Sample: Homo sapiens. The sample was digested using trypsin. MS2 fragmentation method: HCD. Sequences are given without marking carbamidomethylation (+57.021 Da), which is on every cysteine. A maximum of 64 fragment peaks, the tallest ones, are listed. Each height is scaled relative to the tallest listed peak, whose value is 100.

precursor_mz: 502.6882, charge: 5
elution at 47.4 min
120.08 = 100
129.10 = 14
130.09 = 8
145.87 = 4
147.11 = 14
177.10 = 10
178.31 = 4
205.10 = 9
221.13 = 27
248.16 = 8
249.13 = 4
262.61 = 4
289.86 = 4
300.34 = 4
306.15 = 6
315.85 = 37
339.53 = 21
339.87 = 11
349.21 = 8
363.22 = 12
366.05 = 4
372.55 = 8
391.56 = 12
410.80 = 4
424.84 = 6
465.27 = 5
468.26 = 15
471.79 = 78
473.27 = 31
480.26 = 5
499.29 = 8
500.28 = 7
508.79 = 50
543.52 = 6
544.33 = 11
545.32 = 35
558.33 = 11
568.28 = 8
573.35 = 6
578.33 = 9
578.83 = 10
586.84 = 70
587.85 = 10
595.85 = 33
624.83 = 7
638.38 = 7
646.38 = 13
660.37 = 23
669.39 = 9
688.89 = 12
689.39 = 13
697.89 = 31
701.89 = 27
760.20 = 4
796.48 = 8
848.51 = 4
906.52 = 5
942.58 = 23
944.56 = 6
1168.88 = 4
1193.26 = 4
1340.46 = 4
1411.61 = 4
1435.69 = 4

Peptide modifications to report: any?
No modifications to list.

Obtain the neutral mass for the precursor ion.
2508.405 Da. Working: subtract the proton mass 1.00728 from the m/z, then multiply by 5.

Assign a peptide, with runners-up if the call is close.
TRRRIFDAVGFTFPNRLLTTK
Estimated confidence: 0.99

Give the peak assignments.
120.08: immonium F
129.10: y1-H2O
130.09: y1-NH3
147.11: y1
177.10: int. GF-CO
205.10: int. GF
221.13: int. FT-CO
248.16: y2
249.13: int. FT
306.15: int. GFT
315.85: b7+++
339.53: b8+++
349.21: y3
372.55: b9+++
391.56: b10+++
471.79: y8++
473.27: b7++
499.29: precursor-NH3^5
500.28: b8-NH3++
508.79: b8++
545.32: y9++
558.33: b9++
578.33: b10-NH3++
578.83: b10-NH3++ 13C
586.84: b10++
595.85: y10++
660.37: b11++
669.39: y11++
688.89: y12-H2O++
689.39: y12-NH3++
697.89: y12++
701.89: b12-H2O++
942.58: y8

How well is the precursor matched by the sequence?
The expected m/z is 502.6888, making the error -1.2 ppm.

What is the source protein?
Neurochondrin (NCDN, Q9UBB6), residues 72 to 92.

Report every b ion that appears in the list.
b7, b8, b9, b10 and b11.